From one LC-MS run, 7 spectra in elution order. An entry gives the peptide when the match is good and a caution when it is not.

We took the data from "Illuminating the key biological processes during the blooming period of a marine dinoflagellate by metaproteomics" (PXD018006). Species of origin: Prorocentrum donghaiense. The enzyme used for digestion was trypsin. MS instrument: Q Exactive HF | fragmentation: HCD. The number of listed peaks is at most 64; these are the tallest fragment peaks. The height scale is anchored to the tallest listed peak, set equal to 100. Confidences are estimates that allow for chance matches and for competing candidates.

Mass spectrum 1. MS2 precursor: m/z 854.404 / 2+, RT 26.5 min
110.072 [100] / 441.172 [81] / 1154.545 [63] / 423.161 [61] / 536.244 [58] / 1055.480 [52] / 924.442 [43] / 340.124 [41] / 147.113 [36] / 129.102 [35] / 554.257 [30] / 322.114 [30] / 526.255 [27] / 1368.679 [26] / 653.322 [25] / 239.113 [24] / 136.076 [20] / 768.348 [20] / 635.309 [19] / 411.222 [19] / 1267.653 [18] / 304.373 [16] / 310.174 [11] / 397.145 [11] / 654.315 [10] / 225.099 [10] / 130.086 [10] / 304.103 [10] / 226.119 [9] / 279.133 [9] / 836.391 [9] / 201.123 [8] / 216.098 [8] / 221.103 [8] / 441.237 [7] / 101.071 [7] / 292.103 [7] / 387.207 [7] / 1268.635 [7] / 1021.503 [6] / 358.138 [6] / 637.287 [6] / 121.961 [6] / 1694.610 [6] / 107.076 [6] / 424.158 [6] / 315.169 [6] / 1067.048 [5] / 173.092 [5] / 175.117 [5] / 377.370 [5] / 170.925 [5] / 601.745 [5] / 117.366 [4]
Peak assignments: 147.113 -> y1+, 310.174 -> y2+, 411.222 -> y3+, 526.255 -> y4+, 654.315 -> y5+, 768.348 -> y6+, 924.442 -> y8+, 1055.480 -> y9+, 1154.545 -> y10+, 1368.679 -> y12+, 340.124 -> b3+, 441.172 -> b4+, 554.257 -> b5+, 653.322 -> b6+, 129.102 -> y1-H2O+, 130.086 -> y1-NH3+, 637.287 -> y5-NH3+, 322.114 -> b3-H2O+, 423.161 -> b4-H2O+, 536.244 -> b5-H2O+, 635.309 -> b6-H2O+, 221.103 -> int HT-H2O, 225.099 -> int SH, 239.113 -> int HT, 358.138 -> int NQD, 387.207 -> int VMGV, 101.071 -> imm. Q, 110.072 -> imm. H, 136.076 -> imm. Y
Assignment: DSHTIVMGVNQDTYK - very strong, 99%
Backbone bonds with an ion: 11 of 14
Observed mass: 1706.793 Da
Peptide ends: one end was not made by the enzyme
Residues whose order the peaks leave open: D1-H3, G8-V9

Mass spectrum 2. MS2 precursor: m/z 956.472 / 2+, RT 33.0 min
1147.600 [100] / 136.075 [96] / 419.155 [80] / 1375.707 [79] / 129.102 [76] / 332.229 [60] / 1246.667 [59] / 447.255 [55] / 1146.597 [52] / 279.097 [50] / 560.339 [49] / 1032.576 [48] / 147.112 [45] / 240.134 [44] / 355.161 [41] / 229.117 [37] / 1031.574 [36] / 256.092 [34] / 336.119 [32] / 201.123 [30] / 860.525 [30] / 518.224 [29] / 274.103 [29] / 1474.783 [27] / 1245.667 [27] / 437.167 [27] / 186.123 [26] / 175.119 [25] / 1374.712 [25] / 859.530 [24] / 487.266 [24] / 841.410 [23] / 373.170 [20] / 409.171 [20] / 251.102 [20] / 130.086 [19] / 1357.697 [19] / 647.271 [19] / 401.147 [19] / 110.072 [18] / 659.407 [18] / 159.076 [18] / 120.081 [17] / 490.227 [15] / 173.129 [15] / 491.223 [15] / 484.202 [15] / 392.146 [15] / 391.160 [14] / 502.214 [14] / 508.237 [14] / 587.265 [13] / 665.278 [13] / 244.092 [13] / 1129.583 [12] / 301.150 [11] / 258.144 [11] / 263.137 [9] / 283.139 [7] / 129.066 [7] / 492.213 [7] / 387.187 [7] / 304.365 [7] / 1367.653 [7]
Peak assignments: 147.112 -> y1+, 332.229 -> y3+, 447.255 -> y4+, 560.339 -> y5+, 659.407 -> y6+, 859.530 -> y8+, 1031.574 -> y10+, 1146.597 -> y11+, 1245.667 -> y12+, 1374.712 -> y13+, 279.097 -> b2+, 336.119 -> b3+, 437.167 -> b4+, 665.278 -> b6+, 129.102 -> y1-H2O+, 130.086 -> y1-NH3+, 419.155 -> b4-H2O+, 518.224 -> b5-H2O+, 647.271 -> b6-H2O+, 251.102 -> a2+, 409.171 -> a4+, 159.076 -> int GT, 173.129 -> int TV-CO, 186.123 -> int GK, 201.123 -> int TV, 229.117 -> int VE, 240.134 -> int GTV-H2O, 256.092 -> int DGT-H2O, 258.144 -> int GTV, 274.103 -> int DGT, 301.150 -> int DGK, 373.170 -> int DGTV, 387.187 -> int GTVE, 136.075 -> imm. Y, 1032.576 -> y10+ iso1, 1147.600 -> y11+ iso1, 1246.667 -> y12+ iso1, 1375.707 -> y13+ iso1
Assignment: YDGTVEVDGDSLVIDGKK selected as M+2 - very strong, 99%
Backbone bonds with an ion: 13 of 17
Protein match: Glyceraldehyde-3-phosphate dehydrogenase (PCOR1329_LOCUS77418, A0ABN9XJM8)
Observed mass: 1910.929 Da (M+2 peak)
Residues whose order the peaks leave open: Y1-D2, G9-D10, S11-L12, G16-K17

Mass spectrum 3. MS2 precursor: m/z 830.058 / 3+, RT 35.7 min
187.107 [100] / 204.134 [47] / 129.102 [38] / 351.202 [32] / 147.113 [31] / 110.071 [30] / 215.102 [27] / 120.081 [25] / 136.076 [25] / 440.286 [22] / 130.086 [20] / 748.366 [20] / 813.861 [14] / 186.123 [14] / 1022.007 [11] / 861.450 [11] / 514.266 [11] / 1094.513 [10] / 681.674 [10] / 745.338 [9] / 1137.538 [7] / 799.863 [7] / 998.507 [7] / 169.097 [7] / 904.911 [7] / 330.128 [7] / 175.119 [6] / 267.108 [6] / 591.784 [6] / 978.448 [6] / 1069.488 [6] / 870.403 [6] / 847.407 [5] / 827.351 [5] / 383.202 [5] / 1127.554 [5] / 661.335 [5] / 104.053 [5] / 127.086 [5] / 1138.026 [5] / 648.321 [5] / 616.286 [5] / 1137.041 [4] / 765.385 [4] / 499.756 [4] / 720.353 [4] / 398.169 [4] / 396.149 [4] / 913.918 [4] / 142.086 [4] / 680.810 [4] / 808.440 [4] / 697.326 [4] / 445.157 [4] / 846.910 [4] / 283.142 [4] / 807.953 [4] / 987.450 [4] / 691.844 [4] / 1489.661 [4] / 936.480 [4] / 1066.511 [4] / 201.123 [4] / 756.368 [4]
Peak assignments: 147.113 -> y1+, 204.134 -> y2+, 351.202 -> y3+, 514.266 -> y4+, 661.335 -> y5+, 1127.554 -> y9+, 697.326 -> y11++, 1022.007 -> y17++, 1137.041 -> y19++, 215.102 -> b2+, 330.128 -> b3+, 445.157 -> b4+, 827.351 -> b7+, 1094.513 -> b10+, 616.286 -> b11++, 680.810 -> b12++, 913.918 -> b16++, 987.450 -> b17++, 129.102 -> y1-H2O+, 130.086 -> y1-NH3+, 186.123 -> y2-H2O+, 904.911 -> b16-H2O++, 978.448 -> b17-H2O++, 187.107 -> a2+, 1066.511 -> a10+, 267.108 -> int HE, 383.202 -> int PER, 110.071 -> imm. H, 120.081 -> imm. F, 136.076 -> imm. Y, 1137.538 -> y19++ iso1
Assignment: DVDDPERPGIHEDHITFYFGK selected as M+1 - very strong, 99%
Backbone bonds with an ion: 12 of 20
Protein match: HTH OST-type domain-containing protein (PCOR1329_LOCUS41585, A0ABN9TSQ4)
Observed mass: 2487.152 Da (M+1 peak)
Residues whose order the peaks leave open: D1-V2, P5-R7, P8-I10, D13-T16

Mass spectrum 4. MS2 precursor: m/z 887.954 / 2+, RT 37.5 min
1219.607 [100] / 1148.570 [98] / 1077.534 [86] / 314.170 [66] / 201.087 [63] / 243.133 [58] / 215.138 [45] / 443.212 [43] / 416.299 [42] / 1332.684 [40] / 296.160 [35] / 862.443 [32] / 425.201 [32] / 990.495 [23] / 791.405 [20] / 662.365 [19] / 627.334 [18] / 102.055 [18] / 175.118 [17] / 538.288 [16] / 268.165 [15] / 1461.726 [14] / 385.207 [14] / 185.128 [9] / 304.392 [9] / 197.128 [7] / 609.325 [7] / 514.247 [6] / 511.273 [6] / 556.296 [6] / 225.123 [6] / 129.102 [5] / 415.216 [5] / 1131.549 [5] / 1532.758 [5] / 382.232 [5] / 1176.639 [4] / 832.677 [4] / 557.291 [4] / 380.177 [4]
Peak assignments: no assignments
Assignment: unknown
Observed mass: 1773.893 Da

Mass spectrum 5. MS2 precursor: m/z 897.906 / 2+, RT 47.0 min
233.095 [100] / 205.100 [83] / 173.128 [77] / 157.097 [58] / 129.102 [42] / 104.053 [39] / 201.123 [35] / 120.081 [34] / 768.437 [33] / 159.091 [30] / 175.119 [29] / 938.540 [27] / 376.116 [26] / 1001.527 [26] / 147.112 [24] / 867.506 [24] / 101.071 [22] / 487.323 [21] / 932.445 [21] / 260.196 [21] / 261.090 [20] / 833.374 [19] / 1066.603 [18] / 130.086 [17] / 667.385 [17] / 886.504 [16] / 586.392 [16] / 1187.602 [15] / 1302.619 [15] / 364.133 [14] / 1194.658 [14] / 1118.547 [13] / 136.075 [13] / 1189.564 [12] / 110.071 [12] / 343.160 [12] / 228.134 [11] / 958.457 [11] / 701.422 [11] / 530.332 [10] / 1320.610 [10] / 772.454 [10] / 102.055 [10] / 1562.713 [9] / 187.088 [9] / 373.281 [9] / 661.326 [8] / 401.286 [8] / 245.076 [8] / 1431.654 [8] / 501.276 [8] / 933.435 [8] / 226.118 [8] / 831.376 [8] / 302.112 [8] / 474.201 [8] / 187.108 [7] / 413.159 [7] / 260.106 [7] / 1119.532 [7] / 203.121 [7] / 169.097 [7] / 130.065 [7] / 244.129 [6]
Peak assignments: no assignments
Assignment: no reliable match
Observed mass: 1793.797 Da

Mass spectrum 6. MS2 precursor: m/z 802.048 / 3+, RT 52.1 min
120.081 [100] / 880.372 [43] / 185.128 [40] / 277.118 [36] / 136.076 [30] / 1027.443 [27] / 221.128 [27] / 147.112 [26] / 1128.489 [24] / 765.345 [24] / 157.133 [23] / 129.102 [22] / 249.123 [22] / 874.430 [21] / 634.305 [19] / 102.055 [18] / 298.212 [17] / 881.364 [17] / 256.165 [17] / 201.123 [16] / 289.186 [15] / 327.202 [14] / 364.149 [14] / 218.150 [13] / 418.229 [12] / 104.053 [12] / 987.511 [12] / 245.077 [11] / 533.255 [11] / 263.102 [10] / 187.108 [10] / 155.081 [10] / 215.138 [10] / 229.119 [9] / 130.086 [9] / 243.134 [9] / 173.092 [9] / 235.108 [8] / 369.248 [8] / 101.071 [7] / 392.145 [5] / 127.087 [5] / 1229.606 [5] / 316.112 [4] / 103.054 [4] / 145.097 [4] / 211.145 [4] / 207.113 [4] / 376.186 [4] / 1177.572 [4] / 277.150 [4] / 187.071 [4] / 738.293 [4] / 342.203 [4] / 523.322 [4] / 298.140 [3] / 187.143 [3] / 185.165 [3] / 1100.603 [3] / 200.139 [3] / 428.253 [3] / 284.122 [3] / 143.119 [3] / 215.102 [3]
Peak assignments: no assignments
Assignment: no reliable match
Observed mass: 2403.122 Da

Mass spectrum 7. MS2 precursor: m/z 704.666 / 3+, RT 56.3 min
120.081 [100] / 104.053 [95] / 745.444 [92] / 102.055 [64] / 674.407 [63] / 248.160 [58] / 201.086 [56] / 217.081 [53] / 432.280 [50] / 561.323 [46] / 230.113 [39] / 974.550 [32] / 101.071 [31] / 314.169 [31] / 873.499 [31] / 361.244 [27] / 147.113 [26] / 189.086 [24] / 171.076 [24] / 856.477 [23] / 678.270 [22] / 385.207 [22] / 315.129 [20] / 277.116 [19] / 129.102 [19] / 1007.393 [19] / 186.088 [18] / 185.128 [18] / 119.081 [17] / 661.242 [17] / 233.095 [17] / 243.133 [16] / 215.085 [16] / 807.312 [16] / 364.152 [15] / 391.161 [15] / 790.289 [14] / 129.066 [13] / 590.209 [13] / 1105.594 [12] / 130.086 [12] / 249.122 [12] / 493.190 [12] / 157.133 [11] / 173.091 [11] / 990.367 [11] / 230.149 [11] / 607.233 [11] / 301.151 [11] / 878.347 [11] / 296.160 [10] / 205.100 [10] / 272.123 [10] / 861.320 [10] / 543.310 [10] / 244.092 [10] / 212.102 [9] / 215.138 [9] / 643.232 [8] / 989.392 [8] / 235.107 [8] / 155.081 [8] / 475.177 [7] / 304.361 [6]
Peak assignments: no assignments
Assignment: no peptide assigned
Observed mass: 2110.976 Da